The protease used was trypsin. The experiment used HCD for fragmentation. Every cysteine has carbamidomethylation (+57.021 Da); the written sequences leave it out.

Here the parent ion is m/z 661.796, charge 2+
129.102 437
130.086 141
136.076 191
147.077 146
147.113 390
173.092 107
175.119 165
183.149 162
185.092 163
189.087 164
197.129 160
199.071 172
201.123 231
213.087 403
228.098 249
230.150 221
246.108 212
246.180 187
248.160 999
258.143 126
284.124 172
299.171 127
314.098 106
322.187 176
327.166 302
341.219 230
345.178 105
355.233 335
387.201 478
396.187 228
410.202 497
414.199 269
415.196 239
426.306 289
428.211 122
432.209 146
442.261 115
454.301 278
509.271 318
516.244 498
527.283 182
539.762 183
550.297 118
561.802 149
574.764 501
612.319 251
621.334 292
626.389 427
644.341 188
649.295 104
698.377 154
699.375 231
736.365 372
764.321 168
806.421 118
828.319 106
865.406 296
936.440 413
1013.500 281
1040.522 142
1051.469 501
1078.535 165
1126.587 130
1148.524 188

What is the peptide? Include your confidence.
SSPDAEDAVEFR
Assignment confidence: secure, 99%

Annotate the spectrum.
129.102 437 ?
130.086 141 ?
136.076 191 ?
147.077 146 a(2)
147.113 390 ?
173.092 107 ?
175.119 165 y(1)
183.149 162 ?
185.092 163 ?
189.087 164 ?
197.129 160 ?
199.071 172 ?
201.123 231 ?
213.087 403 ?
228.098 249 ?
230.150 221 ?
246.108 212 ?
246.180 187 ?
248.160 999 ?
258.143 126 ?
284.124 172 internal PDA
299.171 127 ?
314.098 106 ?
322.187 176 y(2)
327.166 302 ?
341.219 230 ?
345.178 105 ?
355.233 335 ?
387.201 478 ?
396.187 228 ?
410.202 497 ?
414.199 269 ?
415.196 239 ?
426.306 289 ?
428.211 122 ?
432.209 146 ?
442.261 115 ?
454.301 278 ?
509.271 318 ?
516.244 498 ?
527.283 182 ?
539.762 183 ?
550.297 118 y(4)
561.802 149 ?
574.764 501 y(10) 2+
612.319 251 ?
621.334 292 y(5)
626.389 427 ?
644.341 188 ?
649.295 104 ?
698.377 154 ?
699.375 231 ?
736.365 372 y(6)
764.321 168 ?
806.421 118 ?
828.319 106 ?
865.406 296 y(7)
936.440 413 y(8)
1013.500 281 ?
1040.522 142 ?
1051.469 501 y(9)
1078.535 165 ?
1126.587 130 ?
1148.524 188 y(10)

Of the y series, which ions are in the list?
y1, y2, y4, y5, y6, y7, y8, y9 and y10.

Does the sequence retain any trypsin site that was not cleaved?
Missed cleavages: none.

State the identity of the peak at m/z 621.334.
m/z 621.334 = y(5); the last 5 residues (AVEFR), charge 1+.